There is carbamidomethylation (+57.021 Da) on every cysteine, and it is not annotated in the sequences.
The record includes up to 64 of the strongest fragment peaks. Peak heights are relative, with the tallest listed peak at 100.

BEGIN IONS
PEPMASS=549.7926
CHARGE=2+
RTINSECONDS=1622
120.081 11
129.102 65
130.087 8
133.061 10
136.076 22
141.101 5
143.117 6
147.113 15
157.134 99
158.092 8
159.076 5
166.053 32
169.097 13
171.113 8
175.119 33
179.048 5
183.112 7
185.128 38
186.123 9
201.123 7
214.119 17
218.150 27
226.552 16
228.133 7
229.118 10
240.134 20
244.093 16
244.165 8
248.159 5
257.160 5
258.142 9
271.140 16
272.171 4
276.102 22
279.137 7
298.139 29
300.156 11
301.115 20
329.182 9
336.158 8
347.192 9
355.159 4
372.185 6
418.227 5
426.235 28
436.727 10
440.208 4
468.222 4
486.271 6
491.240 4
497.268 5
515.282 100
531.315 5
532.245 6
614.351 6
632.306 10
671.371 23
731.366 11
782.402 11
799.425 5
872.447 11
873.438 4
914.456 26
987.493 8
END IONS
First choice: ALDQGVPAEKA
ID confidence: confident
Mods: none | Intensity explained: 47% | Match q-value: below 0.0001 | Taxon: Fervidobacterium pennivorans | Measured neutral mass: 1097.571 Da | Peptide ends: one end was not made by the enzyme | Order not shown by the fragments: A1-L2, K10-A11
What each peak is: a2 = 157.134, b2 = 185.128, y2-NH3 = 201.123, y2 = 218.150, y5^2+ = 258.142, internal PAE = 298.139, b3 = 300.156, internal DQG = 301.115, y3-H2O = 329.182, y3 = 347.192, y4 = 418.227, internal PAEK = 426.235, y5-H2O = 497.268, y5 = 515.282, y6 = 614.351, y7 = 671.371, y8-NH3 = 782.402, y8 = 799.425, y9 = 914.456

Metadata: Derived from Fervidobacterium pennivorans DSM 9078. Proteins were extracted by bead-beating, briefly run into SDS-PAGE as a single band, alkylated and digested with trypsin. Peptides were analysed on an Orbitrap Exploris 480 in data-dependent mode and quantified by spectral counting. Enzymatic digestion was performed using trypsin. Run on Orbitrap Exploris 480.